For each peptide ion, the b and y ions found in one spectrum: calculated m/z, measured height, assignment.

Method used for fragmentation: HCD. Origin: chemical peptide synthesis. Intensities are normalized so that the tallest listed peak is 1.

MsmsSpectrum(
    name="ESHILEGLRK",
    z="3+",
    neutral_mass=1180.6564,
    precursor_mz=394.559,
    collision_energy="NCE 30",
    mz=[147.113, 152.111, 208.653, 217.082, 237.163, 301.685, 303.214, 354.141, 358.227, 414.769, 416.298, 440.232, 467.225, 473.319, 483.298, 518.283, 526.814, 580.309, 602.362, 709.352, 715.446, 828.530],
    intensity=[0.08, 0.01, 0.05, 0.01, 0.44, 0.04, 0.14, 0.22, 0.13, 0.13, 0.13, 0.01, 0.13, 1.00, 0.17, 0.07, 0.09, 0.06, 0.52, 0.01, 0.26, 0.09],
    assignment=["y1", "y2^2+", "y3^2+", "b2", "y4^2+", "y5^2+", "y2", "b3", "y6^2+", "y7^2+", "y3", "b8^2+", "b4", "y4", "y8^2+", "b9^2+", "y9^2+", "b5", "y5", "b6", "y6", "y7"]
)

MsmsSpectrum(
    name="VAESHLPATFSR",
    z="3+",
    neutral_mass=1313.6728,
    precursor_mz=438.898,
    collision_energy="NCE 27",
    mz=[171.113, 175.119, 205.113, 255.637, 262.151, 262.627, 300.155, 319.169, 339.682, 367.695, 396.224, 403.214, 409.219, 464.754, 508.270, 510.267, 524.246, 572.791, 581.304, 608.309, 637.330, 678.357, 791.441, 805.420, 928.500, 1015.532],
    intensity=[0.12, 0.02, 0.01, 0.01, 0.03, 0.03, 0.01, 0.02, 0.18, 0.01, 0.01, 0.01, 0.06, 0.08, 0.11, 0.22, 0.10, 0.17, 0.10, 0.59, 0.07, 1.00, 0.14, 0.01, 0.01, 0.01],
    assignment=["b2", "y1", "y3^2+", "y4^2+", "y2", "b5^2+", "b3", "b6^2+", "y6^2+", "b7^2+", "y7^2+", "b8^2+", "y3", "y8^2+", "y9^2+", "y4", "b5", "y10^2+", "y5", "y11^2+", "b6", "y6", "y7", "b8", "y8", "y9"]
)

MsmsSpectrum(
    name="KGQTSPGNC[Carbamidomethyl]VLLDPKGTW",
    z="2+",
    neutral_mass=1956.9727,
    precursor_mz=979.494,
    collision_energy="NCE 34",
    mz=[186.124, 205.097, 306.145, 314.182, 363.166, 415.230, 465.709, 491.261, 502.262, 515.243, 571.785, 588.314, 599.315, 656.336, 703.341, 728.866, 770.379, 772.382, 798.414, 816.425, 826.925, 877.449, 929.509, 930.410, 1028.578, 1029.478, 1142.562, 1188.608, 1255.646, 1370.673, 1456.725],
    intensity=[0.04, 0.11, 0.06, 0.08, 0.03, 0.05, 0.06, 0.18, 0.15, 0.01, 0.01, 1.00, 0.01, 0.02, 0.07, 0.01, 0.06, 0.01, 0.01, 0.02, 0.03, 0.02, 0.02, 0.05, 0.01, 0.08, 0.07, 0.01, 0.05, 0.13, 0.01],
    assignment=["b2", "y1", "y2", "b3", "y3", "b4", "b9^2+", "y4", "b5", "b10^2+", "b11^2+", "y5", "b6", "b7", "y6", "y13^2+", "b8", "y14^2+", "b15^2+", "y7", "b16^2+", "b17^2+", "y8", "b9", "y9", "b10", "b11", "y10", "b12", "b13", "y13"]
)

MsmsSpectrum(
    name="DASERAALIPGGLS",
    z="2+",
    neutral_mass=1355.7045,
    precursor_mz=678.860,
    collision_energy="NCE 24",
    mz=[106.050, 187.071, 219.134, 276.155, 333.177, 407.706, 430.230, 464.248, 512.775, 541.285, 543.314, 559.247, 569.796, 626.338, 630.284, 656.398, 701.321, 814.405, 927.489, 1081.564, 1138.585, 1170.648],
    intensity=[0.01, 0.01, 0.03, 0.01, 0.01, 0.01, 1.00, 0.01, 0.01, 0.01, 0.08, 0.01, 0.08, 0.05, 0.01, 0.01, 0.02, 0.08, 0.78, 0.01, 0.06, 0.01],
    assignment=["y1", "b2", "y2", "y3", "y4", "b8^2+", "y5", "b9^2+", "b10^2+", "b11^2+", "y6", "b5", "b12^2+", "b13^2+", "b6", "y7", "b7", "b8", "b9", "b11", "b12", "y12"]
)

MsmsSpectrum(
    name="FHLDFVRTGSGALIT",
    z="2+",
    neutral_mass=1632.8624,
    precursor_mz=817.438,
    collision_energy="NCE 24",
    mz=[120.066, 233.150, 285.135, 346.234, 398.219, 417.271, 474.292, 513.246, 537.280, 561.319, 561.324, 580.796, 609.307, 618.346, 618.833, 644.825, 660.314, 675.375, 701.367, 719.393, 743.904, 757.909, 759.382, 875.495, 915.484, 974.563, 1016.531, 1073.553, 1121.631, 1160.585, 1217.606, 1236.658, 1288.643, 1349.742, 1401.727, 1486.801, 1514.811],
    intensity=[0.01, 0.08, 0.49, 0.01, 0.17, 0.01, 0.01, 0.06, 0.01, 0.01, 0.01, 0.01, 0.03, 0.01, 0.01, 0.44, 0.03, 0.01, 1.00, 0.01, 0.13, 0.58, 0.04, 0.04, 0.02, 0.02, 0.01, 0.01, 0.03, 0.01, 0.01, 0.07, 0.03, 0.13, 0.07, 0.01, 0.01],
    assignment=["y1", "y2", "b2", "y3", "b3", "y4", "y5", "b4", "b9^2+", "y11^2+", "y6", "b10^2+", "b11^2+", "y7", "y12^2+", "b12^2+", "b5", "y13^2+", "b13^2+", "y8", "y14^2+", "b14^2+", "b6", "y9", "b7", "y10", "b8", "b9", "y11", "b10", "b11", "y12", "b12", "y13", "b13", "y14", "b14"]
)

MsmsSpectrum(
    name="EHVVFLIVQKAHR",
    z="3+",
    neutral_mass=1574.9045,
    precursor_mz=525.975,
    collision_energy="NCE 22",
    mz=[175.119, 256.159, 267.109, 312.178, 320.188, 366.177, 369.722, 383.215, 419.745, 426.264, 465.246, 469.279, 482.806, 511.310, 556.340, 605.875, 612.314, 632.874, 639.369, 655.409, 701.404, 725.398, 738.437, 838.482, 851.521, 937.551, 1065.609],
    intensity=[0.07, 0.02, 0.30, 0.04, 0.02, 0.17, 0.08, 0.10, 0.02, 0.05, 0.05, 0.02, 0.08, 0.10, 0.29, 0.62, 0.02, 0.01, 0.12, 1.00, 0.03, 0.09, 0.08, 0.08, 0.02, 0.02, 0.01],
    assignment=["y1", "y4^2+", "b2", "y2", "y5^2+", "b3", "y6^2+", "y3", "b7^2+", "y7^2+", "b4", "b8^2+", "y8^2+", "y4", "y9^2+", "y10^2+", "b5", "b11^2+", "y5", "y11^2+", "b12^2+", "b6", "y6", "b7", "y7", "b8", "b9"]
)

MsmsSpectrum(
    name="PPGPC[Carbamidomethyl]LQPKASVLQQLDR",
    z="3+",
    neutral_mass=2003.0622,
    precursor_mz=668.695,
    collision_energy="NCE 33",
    mz=[175.119, 266.148, 403.230, 509.218, 523.776, 531.289, 567.292, 622.302, 627.862, 659.347, 750.360, 772.431, 871.500, 876.975, 905.486, 954.012, 958.532, 975.508, 1029.569, 1254.716],
    intensity=[0.75, 0.04, 0.06, 0.18, 0.24, 0.30, 0.05, 0.19, 0.13, 0.51, 0.87, 0.77, 0.22, 0.07, 0.28, 0.46, 0.82, 0.06, 1.00, 0.40],
    assignment=["y1", "y4^2+", "y3", "b5", "b10^2+", "y4", "b11^2+", "b6", "y11^2+", "y5", "b7", "y6", "y7", "y15^2+", "y16^2+", "y17^2+", "y8", "b9", "y9", "y11"]
)

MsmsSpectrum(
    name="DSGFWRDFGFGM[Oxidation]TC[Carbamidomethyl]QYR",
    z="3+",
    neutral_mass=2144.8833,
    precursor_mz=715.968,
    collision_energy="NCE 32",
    mz=[175.119, 203.066, 260.088, 338.182, 364.163, 437.681, 466.241, 626.271, 710.293, 727.319, 777.335, 864.363, 870.375, 874.355, 972.419, 1011.432, 1068.453, 1215.522, 1272.543],
    intensity=[0.34, 0.22, 0.11, 0.26, 0.09, 0.06, 0.33, 0.77, 0.10, 1.00, 0.10, 0.23, 0.59, 0.24, 0.47, 0.10, 0.66, 0.25, 0.19],
    assignment=["y1", "b2", "b3", "y2", "y5^2+", "y6^2+", "y3", "y4", "b12^2+", "y5", "y12^2+", "b7", "y13^2+", "y6", "y15^2+", "b8", "b9", "b10", "b11"]
)

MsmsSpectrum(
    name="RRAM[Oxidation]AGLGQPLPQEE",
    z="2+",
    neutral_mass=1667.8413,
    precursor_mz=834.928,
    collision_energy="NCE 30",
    mz=[148.060, 313.210, 405.162, 479.256, 502.214, 527.782, 584.324, 615.298, 632.851, 696.880, 712.351, 761.401, 829.446, 957.505, 1167.641],
    intensity=[0.03, 0.05, 0.04, 0.06, 1.00, 0.06, 0.30, 0.02, 0.03, 0.11, 0.25, 0.41, 0.03, 0.05, 0.08],
    assignment=["y1", "b2", "y3", "b9^2+", "y4", "b10^2+", "b11^2+", "y5", "b12^2+", "b13^2+", "y6", "b14^2+", "b8", "b9", "b11"]
)

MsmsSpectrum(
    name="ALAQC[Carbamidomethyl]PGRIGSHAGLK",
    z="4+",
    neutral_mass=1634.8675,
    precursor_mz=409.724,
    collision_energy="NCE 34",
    mz=[147.113, 159.113, 185.128, 256.166, 260.197, 263.161, 317.218, 335.188, 364.881, 388.255, 418.224, 498.291, 525.314, 546.817, 612.346, 626.833, 641.308, 669.368, 690.862, 726.380, 782.452, 1092.627],
    intensity=[0.29, 0.01, 0.27, 0.02, 0.09, 0.02, 0.22, 0.01, 0.09, 0.24, 0.06, 0.05, 0.04, 1.00, 0.02, 0.64, 0.01, 0.06, 0.05, 0.04, 0.04, 0.03],
    assignment=["y1", "y3^2+", "b2", "b3", "y2", "y5^2+", "y3", "y7^2+", "y11^3+", "y4", "y12^3+", "y10^2+", "y5", "y11^2+", "y6", "y12^2+", "b6", "y7", "y13^2+", "y14^2+", "y8", "y11"]
)

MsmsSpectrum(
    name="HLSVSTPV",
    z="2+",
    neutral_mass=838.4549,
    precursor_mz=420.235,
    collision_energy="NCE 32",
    mz=[118.086, 215.139, 251.150, 338.182, 437.251, 524.283, 589.319, 625.330],
    intensity=[0.04, 1.00, 0.34, 0.12, 0.08, 0.02, 0.09, 0.04],
    assignment=["y1", "y2", "b2", "b3", "b4", "b5", "y6", "b6"]
)

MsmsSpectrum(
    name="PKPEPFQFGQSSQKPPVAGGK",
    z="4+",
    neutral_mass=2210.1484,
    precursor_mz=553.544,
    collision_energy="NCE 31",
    mz=[147.113, 204.134, 226.155, 226.629, 261.156, 275.155, 313.187, 323.208, 332.193, 348.689, 412.719, 452.250, 463.249, 484.780, 486.253, 514.764, 528.296, 578.793, 587.309, 592.325, 620.836, 625.367, 651.007, 662.674, 694.370, 696.372, 705.372, 729.854, 753.462, 758.399, 824.430, 880.460, 968.552, 1055.584],
    intensity=[0.15, 0.08, 0.23, 0.02, 0.19, 0.09, 0.23, 0.03, 0.15, 0.24, 0.34, 0.10, 0.05, 0.06, 0.11, 0.03, 0.35, 0.05, 0.15, 0.14, 0.80, 0.76, 0.03, 0.07, 1.00, 0.16, 0.08, 0.04, 0.10, 0.26, 0.15, 0.12, 0.06, 0.07],
    assignment=["y1", "y2", "b2", "b4^2+", "y3", "b5^2+", "y7^2+", "b3", "y4", "b6^2+", "b7^2+", "b4", "y14^3+", "y10^2+", "b8^2+", "b9^2+", "y11^2+", "b10^2+", "y17^3+", "y12^2+", "y13^2+", "y7", "b18^3+", "y19^3+", "y14^2+", "b6", "y20^3+", "b13^2+", "y8", "y15^2+", "b7", "y17^2+", "y10", "y11"]
)

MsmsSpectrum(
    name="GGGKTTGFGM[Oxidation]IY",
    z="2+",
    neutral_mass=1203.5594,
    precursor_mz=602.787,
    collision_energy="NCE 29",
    mz=[115.050, 172.072, 182.081, 295.165, 300.167, 353.680, 382.190, 401.214, 442.201, 455.708, 499.222, 502.262, 512.250, 559.283, 646.291, 703.312, 706.352, 763.373, 804.360, 905.407, 910.409, 1023.493, 1033.502, 1090.524],
    intensity=[0.02, 0.01, 0.55, 0.61, 0.08, 0.03, 0.29, 0.08, 0.08, 0.52, 0.03, 0.13, 0.05, 0.10, 0.01, 0.02, 0.20, 0.68, 0.01, 0.02, 1.00, 0.16, 0.01, 0.02],
    assignment=["b2", "b3", "y1", "y2", "b4", "b8^2+", "b9^2+", "b5", "y3", "b10^2+", "y4", "b6", "b11^2+", "b7", "y5", "y6", "b8", "b9", "y7", "y8", "b10", "b11", "y9", "y10"]
)

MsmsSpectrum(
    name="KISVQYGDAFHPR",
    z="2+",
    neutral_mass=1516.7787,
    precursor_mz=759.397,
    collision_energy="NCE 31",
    mz=[175.119, 242.186, 272.172, 329.218, 409.231, 428.287, 545.757, 556.299, 627.336, 638.807, 719.409, 799.385, 891.457, 962.448, 1090.506, 1189.575, 1246.621, 1276.607, 1389.691],
    intensity=[0.36, 0.18, 0.60, 0.08, 0.25, 0.17, 0.17, 0.11, 0.62, 0.21, 0.11, 0.79, 0.11, 0.93, 0.88, 0.23, 0.22, 1.00, 0.18],
    assignment=["y1", "b2", "y2", "b3", "y3", "b4", "y9^2+", "y4", "y5", "y11^2+", "b6", "y7", "b8", "y8", "y9", "y10", "b11", "y11", "y12"]
)